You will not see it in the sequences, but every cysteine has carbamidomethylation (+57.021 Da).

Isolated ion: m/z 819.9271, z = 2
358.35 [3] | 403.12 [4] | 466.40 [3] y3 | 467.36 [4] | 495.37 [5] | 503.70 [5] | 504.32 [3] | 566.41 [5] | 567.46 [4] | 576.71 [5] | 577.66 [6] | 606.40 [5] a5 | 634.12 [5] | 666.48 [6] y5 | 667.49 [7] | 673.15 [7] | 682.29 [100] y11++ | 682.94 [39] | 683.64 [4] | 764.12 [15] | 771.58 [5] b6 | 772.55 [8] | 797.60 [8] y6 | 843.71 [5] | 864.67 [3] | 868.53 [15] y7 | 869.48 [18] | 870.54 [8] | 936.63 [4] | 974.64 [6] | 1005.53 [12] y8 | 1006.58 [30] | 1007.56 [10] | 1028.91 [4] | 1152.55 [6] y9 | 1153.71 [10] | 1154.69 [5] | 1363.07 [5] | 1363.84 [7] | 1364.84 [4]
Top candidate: IYPLFHAMSLQYR
Match confidence: confident, 99%
Alternative assignments: none
Modified residues: none | Formula: C78H115N19O18S | Monoisotopic mass: 1637.8388 Da | Mass error: +0.5 ppm | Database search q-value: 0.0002 | From protein: Thioredoxin domain-containing protein 8 (TXNDC8, A0A8D0J108) | Location: 38-50 | Neutral mass: 1637.840 Da | Order taken from the database: I1-Y2, P3-L4, S9-L10, Q11-R13

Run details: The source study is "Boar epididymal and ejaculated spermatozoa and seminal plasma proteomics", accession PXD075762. The sample was sourced from Sus scrofa domesticus. The sample: strain: Pietrain; material: epididymal spermatozoa; health: mature fertile; fraction: gel band 18; extract: SDS extraction, SDS-PAGE in-gel tryptic digest. Proteolysis: trypsin. Precursors were fragmented using CID; instrument: LTQ Orbitrap Velos. Low-resolution MS/MS; allow 0.5 m/z on fragment masses.